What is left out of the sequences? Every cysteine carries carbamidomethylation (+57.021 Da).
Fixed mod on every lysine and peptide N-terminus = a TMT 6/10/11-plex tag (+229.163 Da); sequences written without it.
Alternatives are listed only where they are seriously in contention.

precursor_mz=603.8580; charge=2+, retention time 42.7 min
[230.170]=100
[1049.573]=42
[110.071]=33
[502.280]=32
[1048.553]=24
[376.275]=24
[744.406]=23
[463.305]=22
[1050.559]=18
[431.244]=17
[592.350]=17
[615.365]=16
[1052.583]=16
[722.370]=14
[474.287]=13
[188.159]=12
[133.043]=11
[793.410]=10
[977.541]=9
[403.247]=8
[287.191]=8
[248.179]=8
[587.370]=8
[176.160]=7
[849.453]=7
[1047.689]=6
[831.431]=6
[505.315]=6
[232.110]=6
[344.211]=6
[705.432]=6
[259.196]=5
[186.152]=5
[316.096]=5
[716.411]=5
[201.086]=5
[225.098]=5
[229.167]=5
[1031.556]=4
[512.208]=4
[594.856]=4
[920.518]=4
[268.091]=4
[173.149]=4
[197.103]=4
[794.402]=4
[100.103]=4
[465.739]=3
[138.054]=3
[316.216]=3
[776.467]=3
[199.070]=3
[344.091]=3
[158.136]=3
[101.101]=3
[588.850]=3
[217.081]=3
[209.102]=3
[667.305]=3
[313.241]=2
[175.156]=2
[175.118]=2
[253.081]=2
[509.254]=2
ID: GGSAIESK
Confidence: 0.99
Theoretical neutral mass: 1205.7021 Da
Mass error: -0.6 ppm
Bonds covered: 7 of 7
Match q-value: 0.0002
From protein: Fibrinogen alpha chain (FGA, P02672)
Observed mass: 1205.701 Da
Order taken from the database: none
Assigned peaks:
230.170	intact tag
502.280	b4
376.275	y1
744.406	b6
463.305	y2
431.244	b3
592.350	y3
615.365	b5
474.287	a4
403.247	a3
287.191	b1
587.370	a5
831.431	b7
344.211	b2
705.432	y4
259.196	a1
716.411	a6
594.856	prec-H2O++
920.518	y7
316.216	a2
776.467	y5

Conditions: The biological source of the sample is Bos taurus. Plasma proteins reduced (DTT), alkylated (IAA), acetone-precipitated, trypsin-digested, TMT 10plex labelled with a pooled internal standard (126); nano-LC C18 120 min gradient, Q Exactive Plus, positive mode, DDA Top8, HCD. The enzyme used for digestion was trypsin. The instrument in this experiment was Q Exactive Plus.